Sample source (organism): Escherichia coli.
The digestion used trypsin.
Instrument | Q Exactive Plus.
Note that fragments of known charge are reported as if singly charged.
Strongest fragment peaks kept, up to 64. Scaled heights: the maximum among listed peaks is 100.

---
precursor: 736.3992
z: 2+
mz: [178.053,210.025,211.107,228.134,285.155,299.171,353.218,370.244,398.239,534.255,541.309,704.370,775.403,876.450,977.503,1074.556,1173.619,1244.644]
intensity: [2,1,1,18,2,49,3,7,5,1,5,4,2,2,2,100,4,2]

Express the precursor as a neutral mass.
1470.784 Da. Working: subtract the proton mass 1.00728 from the m/z, then multiply by 2.

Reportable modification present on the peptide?
No, none.

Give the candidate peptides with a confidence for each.
LNAVPTTAYPTPAR
Certainty: near certain

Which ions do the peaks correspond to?
b2-NH3 = 211.107, b2 = 228.134, internal-NAV = 285.155, b3 = 299.171, a4 = 370.244, b4 = 398.239, internal-PTTAY = 534.255, y5 = 541.309, y6 = 704.370, y7 = 775.403, y8 = 876.450, y9 = 977.503, y10 = 1074.556, y11 = 1173.619

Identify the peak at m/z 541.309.
mz=541.309; ion=y5; description=the last 5 residues (PTPAR), charge 1+

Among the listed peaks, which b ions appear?
b2, b3 and b4.

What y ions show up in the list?
y5, y6, y7, y8, y9, y10 and y11.

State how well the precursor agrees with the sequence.
Referenced to the computed m/z of 736.3988, the error is +0.5 ppm.